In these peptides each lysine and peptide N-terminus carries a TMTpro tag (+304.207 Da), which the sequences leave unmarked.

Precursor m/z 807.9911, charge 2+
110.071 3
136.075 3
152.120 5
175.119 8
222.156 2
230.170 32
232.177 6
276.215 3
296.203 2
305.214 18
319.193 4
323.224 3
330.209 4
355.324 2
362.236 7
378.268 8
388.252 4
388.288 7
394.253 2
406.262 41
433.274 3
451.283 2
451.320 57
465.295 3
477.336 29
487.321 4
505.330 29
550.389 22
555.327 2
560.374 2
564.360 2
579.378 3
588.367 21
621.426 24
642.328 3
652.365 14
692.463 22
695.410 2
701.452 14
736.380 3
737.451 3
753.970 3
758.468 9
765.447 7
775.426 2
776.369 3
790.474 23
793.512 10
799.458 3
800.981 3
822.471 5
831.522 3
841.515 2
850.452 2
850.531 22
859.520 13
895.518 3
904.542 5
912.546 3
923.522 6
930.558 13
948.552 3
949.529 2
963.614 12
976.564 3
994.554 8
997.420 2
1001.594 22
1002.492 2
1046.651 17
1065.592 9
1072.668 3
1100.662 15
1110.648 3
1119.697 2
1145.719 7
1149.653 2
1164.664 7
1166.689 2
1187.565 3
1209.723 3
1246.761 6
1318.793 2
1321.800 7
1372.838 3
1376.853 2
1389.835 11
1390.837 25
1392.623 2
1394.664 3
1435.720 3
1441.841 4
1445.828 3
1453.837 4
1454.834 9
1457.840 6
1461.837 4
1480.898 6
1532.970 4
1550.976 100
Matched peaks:
451.32	y1+
550.39	y2+
621.43	y3+
692.46	y4+
793.51	y5+
850.53	y6+
963.61	y7+
1110.65	y8+
1209.72	y9+
406.26	b1+
505.33	b2+
652.37	b3+
765.45	b4+
822.47	b5+
923.52	b6+
994.55	b7+
1065.59	b8+
1164.66	b9+
388.25	y5-H2O++
1046.65	y8-CH4SO+
1145.72	y9-CH4SO+
487.32	b2-H2O+
588.37	b3-CH4SO+
701.45	b4-CH4SO+
758.47	b5-CH4SO+
859.52	b6-CH4SO+
930.56	b7-CH4SO+
1001.59	b8-CH4SO+
1100.66	b9-CH4SO+
378.27	a1+
477.34	a2+
737.45	a4+
895.52	a6+
305.21	tag ion
Call: TVM(+15.99)LGTAAVK
Confidence: 99%
Runners-up: n/a
Chemical formula: C59[13C]14H129N13[15N]4O20S
Intensity explained: 55%
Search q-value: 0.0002
From protein: Ras-related protein Rab-25 (Rab25, Q9WTL2)
Protein positions: 53-62
Observed mass: 1613.968 Da

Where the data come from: This one is from Mus musculus. Protein cleavage by trypsin. Acquisition instrument: Orbitrap Fusion Lumos.